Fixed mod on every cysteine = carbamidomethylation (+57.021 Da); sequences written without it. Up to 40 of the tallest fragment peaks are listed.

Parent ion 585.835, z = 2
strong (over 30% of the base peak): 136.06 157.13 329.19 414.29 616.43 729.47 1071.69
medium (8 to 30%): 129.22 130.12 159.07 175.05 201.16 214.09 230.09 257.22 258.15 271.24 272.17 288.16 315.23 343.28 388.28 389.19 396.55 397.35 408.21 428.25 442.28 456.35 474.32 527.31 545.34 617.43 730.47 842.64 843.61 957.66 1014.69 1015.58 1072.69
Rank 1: VGGDILAAWLR
P(correct): 99%
Mods: none | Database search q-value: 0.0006 | Species: Fusarium oxysporum | Precursor neutral mass: 1169.655 Da
Marked peaks: a2 (129.22) | b2 (157.13) | Imm-W (159.07) | y1 (175.05) | b3 (214.09) | y2-NH3 (271.24) | y2 (288.16) | b4 (329.19) | a5 (414.29) | b5 (442.28) | y3-H2O (456.35) | y3 (474.32) | y4-H2O or a6 (527.31) | y4 (545.34) | y5 (616.43) | y5 iso1 (617.43) | y6 (729.47) | y6 iso1 (730.47) | y7 (842.64) | y7 iso1 (843.61) | y8 (957.66) | y9 (1014.69) | y9 iso1 (1015.58) | y10 (1071.69) | y10 iso1 (1072.69)

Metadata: Organism: Fusarium oxysporum f. sp. lycopersici 4287. The study looks for fungal effectors (Early Root Compatibility effectors) that Fusarium oxysporum secretes during early growth on host and non-host plant roots. Secreted proteins were profiled by LC-MS/MS from apoplastic fluid of infected tomato roots or from fungal culture filtrate. Only one run, likely a culture filtrate sample, is included here. Proteins were digested with trypsin. What were the spectra measured on? LTQ Orbitrap Elite. The fragment scans are low resolution (about ±0.5 m/z).